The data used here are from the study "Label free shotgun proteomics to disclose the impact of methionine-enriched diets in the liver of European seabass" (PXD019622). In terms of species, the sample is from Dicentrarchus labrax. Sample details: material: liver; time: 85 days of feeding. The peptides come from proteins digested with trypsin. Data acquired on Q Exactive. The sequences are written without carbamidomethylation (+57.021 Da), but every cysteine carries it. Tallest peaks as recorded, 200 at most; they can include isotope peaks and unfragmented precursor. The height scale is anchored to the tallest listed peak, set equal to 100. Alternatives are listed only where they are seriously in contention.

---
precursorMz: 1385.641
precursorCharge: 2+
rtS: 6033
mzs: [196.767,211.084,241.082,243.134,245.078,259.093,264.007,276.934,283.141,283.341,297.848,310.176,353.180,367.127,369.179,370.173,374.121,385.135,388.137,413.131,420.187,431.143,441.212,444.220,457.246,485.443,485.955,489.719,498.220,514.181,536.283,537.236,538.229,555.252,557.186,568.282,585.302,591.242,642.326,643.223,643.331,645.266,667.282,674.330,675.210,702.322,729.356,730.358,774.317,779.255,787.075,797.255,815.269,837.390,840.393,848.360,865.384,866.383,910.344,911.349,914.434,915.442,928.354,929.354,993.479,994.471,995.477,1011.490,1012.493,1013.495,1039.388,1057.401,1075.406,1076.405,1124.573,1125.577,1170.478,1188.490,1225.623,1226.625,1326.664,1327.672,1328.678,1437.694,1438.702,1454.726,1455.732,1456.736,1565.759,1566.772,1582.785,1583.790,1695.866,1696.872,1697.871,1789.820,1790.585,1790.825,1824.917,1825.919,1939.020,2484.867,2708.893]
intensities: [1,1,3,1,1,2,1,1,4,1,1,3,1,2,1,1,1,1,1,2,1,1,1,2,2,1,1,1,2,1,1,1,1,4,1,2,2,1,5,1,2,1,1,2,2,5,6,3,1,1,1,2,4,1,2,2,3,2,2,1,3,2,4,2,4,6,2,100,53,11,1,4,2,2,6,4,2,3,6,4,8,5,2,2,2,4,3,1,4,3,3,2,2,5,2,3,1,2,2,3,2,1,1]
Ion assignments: 310.18 -> y2 +YK; 457.25 -> y3 +F; 585.30 -> y4 +Q; 642.33 -> y5 +G; 729.36 -> y6 +S; 914.43 -> y8 +GQ; 1011.49 -> y9 +P; 1124.57 -> y10 +I; 1225.62 -> y11 +T; 1326.66 -> y12 +T; 1454.73 -> y13 +Q; 1582.79 -> y14 +Q; 1695.87 -> y15 +L; 1824.92 -> y16 +E; 431.14 -> b4; 675.21 -> b6 +ED; 1075.41 -> b10; 1188.49 -> b11 +L; 568.28 -> y4-NH3; 840.39 -> y7-NH3; 993.48 -> y9-H2O; 994.47 -> y9-NH3; 1437.69 -> y13-NH3; 1565.76 -> y14-NH3; 413.13 -> b4-H2O; 815.27 -> b8-H2O; 928.35 -> b9-H2O; 1057.40 -> b10-H2O; 1170.48 -> b11-H2O; 241.08 -> EE-H2O internal; 243.13 -> LE internal; 245.08 -> DE internal; 259.09 -> EE internal; 283.14 -> PGQ internal; 370.17 -> PGQS internal; 374.12 -> DEE internal; 388.14 -> EEE internal; 420.19 -> SGQF internal; 555.25 -> PGQSGQ internal; 643.33 -> y5 isotope; 730.36 -> y6 isotope; 915.44 -> y8 isotope; 929.35 -> b9-H2O isotope; 995.48 -> y9-NH3 isotope; 1012.49 -> y9 isotope; 1013.50 -> y9 2nd isotope; 1076.41 -> b10 isotope; 1125.58 -> y10 isotope; 1226.63 -> y11 isotope; 1327.67 -> y12 isotope; 1328.68 -> y12 2nd isotope; 1438.70 -> y13-NH3 isotope; 1455.73 -> y13 isotope; 1456.74 -> y13 2nd isotope; 1566.77 -> y14-NH3 isotope; 1583.79 -> y14 isotope; 1825.92 -> y16 isotope
Best match: GDEEEDGTLELQQTTIPGQSGQFYK
Probability: 0.99
Intensity explained: 81%; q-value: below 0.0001; Protein match: Dolichyl-diphosphooligosaccharide--protein glycosyltransferase subunit 1 (rpn1, A0A8C4HS16); Stretches of unproven order: G1-E4, E5-D6, G7-L9, G18-Q19, Y24-K25